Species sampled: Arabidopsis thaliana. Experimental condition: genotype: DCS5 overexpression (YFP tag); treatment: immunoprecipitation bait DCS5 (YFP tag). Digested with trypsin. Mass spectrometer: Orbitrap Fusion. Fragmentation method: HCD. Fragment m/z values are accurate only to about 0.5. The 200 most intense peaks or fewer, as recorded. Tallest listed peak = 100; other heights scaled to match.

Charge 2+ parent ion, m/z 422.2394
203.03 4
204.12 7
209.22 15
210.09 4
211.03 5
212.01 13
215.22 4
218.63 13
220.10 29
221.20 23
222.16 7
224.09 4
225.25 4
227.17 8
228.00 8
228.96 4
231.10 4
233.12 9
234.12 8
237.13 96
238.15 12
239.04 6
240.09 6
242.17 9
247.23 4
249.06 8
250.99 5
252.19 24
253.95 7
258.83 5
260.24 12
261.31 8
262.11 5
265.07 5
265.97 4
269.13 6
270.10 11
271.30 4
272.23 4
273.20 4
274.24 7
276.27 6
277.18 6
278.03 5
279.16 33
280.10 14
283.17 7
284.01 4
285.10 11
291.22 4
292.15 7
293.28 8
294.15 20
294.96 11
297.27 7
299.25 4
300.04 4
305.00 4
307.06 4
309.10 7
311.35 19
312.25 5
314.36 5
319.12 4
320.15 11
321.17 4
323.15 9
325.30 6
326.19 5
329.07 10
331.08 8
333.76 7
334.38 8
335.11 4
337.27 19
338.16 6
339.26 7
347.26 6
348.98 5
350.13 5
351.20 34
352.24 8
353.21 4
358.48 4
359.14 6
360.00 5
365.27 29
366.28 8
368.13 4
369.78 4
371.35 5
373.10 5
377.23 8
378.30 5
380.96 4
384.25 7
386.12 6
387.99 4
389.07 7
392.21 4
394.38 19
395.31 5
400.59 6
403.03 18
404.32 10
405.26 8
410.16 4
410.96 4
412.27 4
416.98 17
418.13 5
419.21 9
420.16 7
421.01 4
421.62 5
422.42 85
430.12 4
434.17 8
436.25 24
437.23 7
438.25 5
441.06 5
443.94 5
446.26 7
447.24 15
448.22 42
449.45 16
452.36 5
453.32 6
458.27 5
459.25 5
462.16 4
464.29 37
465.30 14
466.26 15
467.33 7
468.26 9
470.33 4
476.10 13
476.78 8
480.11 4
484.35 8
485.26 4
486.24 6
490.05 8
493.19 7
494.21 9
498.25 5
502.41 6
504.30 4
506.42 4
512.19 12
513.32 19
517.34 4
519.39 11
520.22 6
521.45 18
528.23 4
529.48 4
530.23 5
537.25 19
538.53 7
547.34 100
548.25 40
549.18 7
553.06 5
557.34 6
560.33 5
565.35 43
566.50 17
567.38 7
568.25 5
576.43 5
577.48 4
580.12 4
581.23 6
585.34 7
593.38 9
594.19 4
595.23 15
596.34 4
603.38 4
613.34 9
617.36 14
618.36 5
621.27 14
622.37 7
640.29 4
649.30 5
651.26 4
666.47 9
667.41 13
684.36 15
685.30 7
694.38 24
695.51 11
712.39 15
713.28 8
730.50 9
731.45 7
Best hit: VHGGLTFL (95%)
Elemental formula: C40H62N10O10
Calculated monoisotopic mass: 842.4650 Da
Bonds covered: 6 of 7
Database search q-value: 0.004
Observed mass: 842.464 Da
Cleavage: one end was not made by the enzyme
Residues the ladder does not order: V1-H2
Fragment assignments:
279.16 y2 +FL
237.13 b2 +VH
294.15 b3 +G
351.20 b4 +G
464.29 b5 +L
565.35 b6 +T
712.39 b7 +F
547.34 b6-18
694.38 b7-18
209.22 a2
352.24 b4 M+1
465.30 b5 M+1
548.25 b6-18 M+1
566.50 b6 M+1
695.51 b7-18 M+1
713.28 b7 M+1